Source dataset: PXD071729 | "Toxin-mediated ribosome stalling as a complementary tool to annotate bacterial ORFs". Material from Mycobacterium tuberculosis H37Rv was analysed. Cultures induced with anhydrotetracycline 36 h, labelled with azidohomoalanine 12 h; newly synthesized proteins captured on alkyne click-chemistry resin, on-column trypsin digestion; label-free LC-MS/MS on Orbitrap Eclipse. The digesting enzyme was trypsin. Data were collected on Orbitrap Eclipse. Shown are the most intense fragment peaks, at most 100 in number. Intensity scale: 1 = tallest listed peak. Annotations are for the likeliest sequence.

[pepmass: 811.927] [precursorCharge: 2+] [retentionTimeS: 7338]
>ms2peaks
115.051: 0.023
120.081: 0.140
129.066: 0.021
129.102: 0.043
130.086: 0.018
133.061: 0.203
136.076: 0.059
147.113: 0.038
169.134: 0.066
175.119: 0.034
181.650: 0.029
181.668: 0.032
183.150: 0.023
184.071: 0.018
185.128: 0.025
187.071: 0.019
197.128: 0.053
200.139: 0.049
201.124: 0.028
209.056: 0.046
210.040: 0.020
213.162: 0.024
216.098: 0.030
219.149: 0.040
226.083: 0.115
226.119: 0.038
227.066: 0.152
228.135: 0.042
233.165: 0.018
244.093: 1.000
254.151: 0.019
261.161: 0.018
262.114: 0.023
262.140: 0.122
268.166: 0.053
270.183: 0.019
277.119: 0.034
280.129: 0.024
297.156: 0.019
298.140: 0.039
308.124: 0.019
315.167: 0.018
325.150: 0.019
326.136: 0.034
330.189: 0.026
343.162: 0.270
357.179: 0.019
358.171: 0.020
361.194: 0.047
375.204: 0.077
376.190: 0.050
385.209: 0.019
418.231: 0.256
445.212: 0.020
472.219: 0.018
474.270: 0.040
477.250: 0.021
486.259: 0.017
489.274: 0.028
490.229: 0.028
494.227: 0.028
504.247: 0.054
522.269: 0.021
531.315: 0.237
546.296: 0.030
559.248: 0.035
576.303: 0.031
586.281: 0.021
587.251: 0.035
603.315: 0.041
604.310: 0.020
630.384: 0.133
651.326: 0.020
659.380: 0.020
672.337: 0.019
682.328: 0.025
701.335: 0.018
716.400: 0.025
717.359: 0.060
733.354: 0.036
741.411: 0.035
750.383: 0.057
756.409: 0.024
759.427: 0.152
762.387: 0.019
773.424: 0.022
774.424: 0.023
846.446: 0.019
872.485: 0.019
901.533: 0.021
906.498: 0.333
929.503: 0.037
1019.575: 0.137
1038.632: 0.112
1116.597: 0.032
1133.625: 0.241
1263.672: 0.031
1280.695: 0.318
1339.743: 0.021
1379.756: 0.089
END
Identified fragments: 120.081 Imm-F, 129.102 y1-H2O, 130.086 y1-NH3, 147.113 y1, 200.139 internal-QV-CO, 213.162 internal-VL, 216.098 a2, 226.083 b2-H2O, 227.066 b2-NH3, 228.135 internal-QV, 233.165 internal-LF-CO, 244.093 b2, 261.161 internal-LF, 262.140 y2, 270.183 internal-VLG, 277.119 internal-FE, 315.167 a3, 325.150 b3-H2O, 326.136 b3-NH3, 343.162 b3, 375.204 internal-QVF, 376.190 internal-FEV, 385.209 internal-LGVD, 418.231 y4, 472.219 b4-H2O, 474.270 internal-VFNL, 489.274 internal-LFEV, 490.229 b4, 504.247 internal-NLFE, 522.269 internal-FNLF, 531.315 y5, 587.251 b5-NH3, 630.384 y6, 717.359 b6, 741.411 y7-H2O, 759.427 y7, 906.498 y8, 1019.575 y9, 1116.597 y10-NH3, 1133.625 y10, 1263.672 y11-NH3, 1280.695 y11, 1379.756 y12
Likeliest peptide: DQVFNLFEVLGVDK, 99%
Modified residues: none
Elemental formula: C75H115N17O23
Explained intensity: 71%
Source protein: Broad-specificity linear acyl-CoA dehydrogenase FadE5 (fadE5, O53666)
Species: Mycobacterium tuberculosis
Residues the ladder does not order: D1-Q2, G11-V12